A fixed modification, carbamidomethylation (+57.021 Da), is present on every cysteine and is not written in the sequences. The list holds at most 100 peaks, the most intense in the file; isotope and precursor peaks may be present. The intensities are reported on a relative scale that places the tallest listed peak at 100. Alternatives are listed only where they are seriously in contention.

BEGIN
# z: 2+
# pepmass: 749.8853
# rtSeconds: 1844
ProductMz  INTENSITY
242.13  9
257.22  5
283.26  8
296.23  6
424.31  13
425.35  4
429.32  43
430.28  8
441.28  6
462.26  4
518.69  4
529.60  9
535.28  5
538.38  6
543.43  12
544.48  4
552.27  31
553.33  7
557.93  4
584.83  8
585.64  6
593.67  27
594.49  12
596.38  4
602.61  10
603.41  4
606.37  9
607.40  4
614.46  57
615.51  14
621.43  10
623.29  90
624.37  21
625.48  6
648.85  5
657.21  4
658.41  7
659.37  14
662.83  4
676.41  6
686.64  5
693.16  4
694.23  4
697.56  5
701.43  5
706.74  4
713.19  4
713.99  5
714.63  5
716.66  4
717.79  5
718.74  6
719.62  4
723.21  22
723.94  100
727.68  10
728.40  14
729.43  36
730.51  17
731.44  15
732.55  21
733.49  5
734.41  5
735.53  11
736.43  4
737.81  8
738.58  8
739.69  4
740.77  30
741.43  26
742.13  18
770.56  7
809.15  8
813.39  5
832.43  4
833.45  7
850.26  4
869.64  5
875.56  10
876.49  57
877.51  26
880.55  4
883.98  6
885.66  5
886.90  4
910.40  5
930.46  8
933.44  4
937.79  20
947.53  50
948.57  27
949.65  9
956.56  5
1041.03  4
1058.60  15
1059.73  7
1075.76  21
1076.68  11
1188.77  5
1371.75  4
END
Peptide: [Gln->pyro-Glu]-QALQQAFDANPGKK
Estimated probability: 0.99
Modifications: cyclisation to pyroglutamate on the N-terminus | Calculated monoisotopic mass: 1497.7576 Da | Error: -1.0 ppm | Bond coverage: 8 of 13 | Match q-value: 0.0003 | Protein: Uncharacterized protein YqkB (yqkB, P54565) | Protein positions: 11-24 | Protein's organism: Bacillus subtilis | Residues whose order the peaks leave open: Q1-L3, P11-K14
Ion assignments:
- y2-H2O, 257.22
- b3, 296.23
- b4, 424.31
- b4 iso1, 425.35
- y4, 429.32
- y4 iso1, 430.28
- b5-NH3, 535.28
- y10++, 538.38
- y5, 543.43
- y5 iso1, 544.48
- b5, 552.27
- b5 iso1, 553.33
- y6-H2O, 596.38
- y11++, 602.61
- b6-NH3, 606.37
- b6-NH3 iso1, 607.40
- y6, 614.46
- y6 iso1, 615.51
- b6, 623.29
- b6 iso1, 624.37
- y7, 729.43
- y7 iso1, 730.51
- precursor-H2O++, 740.77
- b7, 770.56
- y8, 876.49
- y8 iso1, 877.51
- y9-NH3, 930.46
- y9, 947.53
- y9 iso1, 948.57
- b9, 956.56
- y10-NH3, 1058.60
- y10-NH3 iso1, 1059.73
- y10, 1075.76
- y10 iso1, 1076.68

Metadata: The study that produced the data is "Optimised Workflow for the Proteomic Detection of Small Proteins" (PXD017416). Organism: Bacillus subtilis subsp. subtilis str. 168. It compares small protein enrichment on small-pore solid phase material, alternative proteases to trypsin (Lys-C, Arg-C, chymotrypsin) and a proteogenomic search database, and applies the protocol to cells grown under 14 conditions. Proteolysis was carried out with trypsin. Fragment ions were generated by CID. Fragment masses are of low resolution, good to about 0.5 m/z.